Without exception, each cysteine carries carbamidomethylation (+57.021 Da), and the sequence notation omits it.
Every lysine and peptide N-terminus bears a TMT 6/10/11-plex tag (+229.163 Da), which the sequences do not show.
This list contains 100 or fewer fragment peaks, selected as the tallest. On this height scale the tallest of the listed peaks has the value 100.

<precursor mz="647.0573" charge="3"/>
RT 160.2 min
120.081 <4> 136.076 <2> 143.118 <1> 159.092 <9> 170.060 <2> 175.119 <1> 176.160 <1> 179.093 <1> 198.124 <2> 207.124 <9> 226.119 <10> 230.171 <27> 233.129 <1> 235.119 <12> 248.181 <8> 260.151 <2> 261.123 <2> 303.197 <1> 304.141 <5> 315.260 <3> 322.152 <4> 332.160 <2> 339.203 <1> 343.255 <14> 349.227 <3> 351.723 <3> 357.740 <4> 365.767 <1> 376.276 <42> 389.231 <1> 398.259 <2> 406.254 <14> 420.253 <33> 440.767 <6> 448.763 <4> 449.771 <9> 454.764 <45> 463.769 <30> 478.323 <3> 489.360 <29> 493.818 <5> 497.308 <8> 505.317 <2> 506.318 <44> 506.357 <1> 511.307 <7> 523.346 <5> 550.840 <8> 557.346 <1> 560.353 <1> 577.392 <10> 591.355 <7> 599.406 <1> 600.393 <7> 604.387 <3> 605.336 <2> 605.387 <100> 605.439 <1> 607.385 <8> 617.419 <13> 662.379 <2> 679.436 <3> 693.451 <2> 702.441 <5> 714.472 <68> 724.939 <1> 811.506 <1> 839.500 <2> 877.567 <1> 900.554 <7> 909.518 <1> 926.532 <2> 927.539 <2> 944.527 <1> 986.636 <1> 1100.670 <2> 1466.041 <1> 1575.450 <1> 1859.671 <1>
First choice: LYVPHSLWPQIK [99%]
Modifications: only the fixed ones
Molecular formula: C89[13C]8H149N19[15N]2O20
Theoretical neutral mass: 1938.1497 Da
Share of listed intensity explained: 82%
Bonds covered: 11 of 11
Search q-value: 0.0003
Protein match: Delta-1-pyrroline-5-carboxylate dehydrogenase, mitochondrial (ALDH4A1, P30038)
Species: Homo sapiens
Observed mass: 1938.150 Da
Fragment annotation: 136.076: Y immonium, 159.092: W immonium, 198.124: internal PQ-CO, 207.124: internal PH-CO, 226.119: internal PQ, 230.171: intact tag, 235.119: internal PH, 304.141: internal PHS-H2O, 315.260: a1, 322.152: internal PHS, 339.203: internal PQI, 343.255: b1, 349.227: y4-NH3^2+, 357.740: y4^2+, 376.276: y1, 420.253: b5^2+, 454.764: b6-H2O^2+, 463.769: b6^2+, 478.323: a2, 489.360: y2, 506.318: b2, 511.307: b7-H2O^2+, 550.840: y7^2+, 577.392: a3, 599.406: y3-H2O, 600.393: y3-NH3, 605.387: b3, 617.419: y3, 702.441: b4, 714.472: y4, 811.506: a5, 839.500: b5, 900.554: y5, 926.532: b6, 927.539: b6 isotope, 1100.670: y7

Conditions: The sample was taken from Homo sapiens. Proteogenomic study of lung adenocarcinoma in never-smokers lacking EGFR and ALK alterations, integrating genome, transcriptome and TMT-based proteome and phosphoproteome of tumors and adjacent normal tissue. Tumors were classified into proliferation, immune, angiogenesis and metabolism subgroups with distinct outcomes. Each run is one high-pH fraction of a TMT 10-plex set mixing several patients' samples. The sample: material: lung tissue; clinical group: never-smoker lung adenocarcinoma without EGFR or ALK alteration; extract: tryptic peptides, high-pH reversed-phase fraction, global proteome; fraction: 8. Cleaved with trypsin. Instrument: Q Exactive; fragmentation: HCD.